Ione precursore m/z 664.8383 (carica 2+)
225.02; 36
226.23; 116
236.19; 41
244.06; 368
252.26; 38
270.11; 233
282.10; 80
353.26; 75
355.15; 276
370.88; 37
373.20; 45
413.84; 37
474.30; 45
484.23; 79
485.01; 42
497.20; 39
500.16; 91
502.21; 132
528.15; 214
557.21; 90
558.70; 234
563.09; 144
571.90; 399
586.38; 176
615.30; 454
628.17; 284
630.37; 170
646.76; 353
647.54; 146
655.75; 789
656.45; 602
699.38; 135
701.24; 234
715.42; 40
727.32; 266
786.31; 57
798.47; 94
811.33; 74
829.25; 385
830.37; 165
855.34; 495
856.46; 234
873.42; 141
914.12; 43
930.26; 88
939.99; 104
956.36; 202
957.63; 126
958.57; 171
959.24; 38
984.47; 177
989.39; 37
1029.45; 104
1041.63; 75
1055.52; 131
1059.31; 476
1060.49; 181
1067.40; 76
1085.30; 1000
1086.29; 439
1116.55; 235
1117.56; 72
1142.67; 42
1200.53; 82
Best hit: no reliable match

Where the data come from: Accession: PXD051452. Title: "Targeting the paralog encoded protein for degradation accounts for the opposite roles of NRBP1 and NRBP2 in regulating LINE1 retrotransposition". Source species: Homo sapiens. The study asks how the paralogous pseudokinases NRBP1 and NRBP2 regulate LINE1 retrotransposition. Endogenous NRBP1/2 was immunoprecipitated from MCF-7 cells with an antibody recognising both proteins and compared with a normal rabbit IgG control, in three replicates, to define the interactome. Proteolysis was carried out with trypsin. Fragment m/z values are accurate only to about 0.5.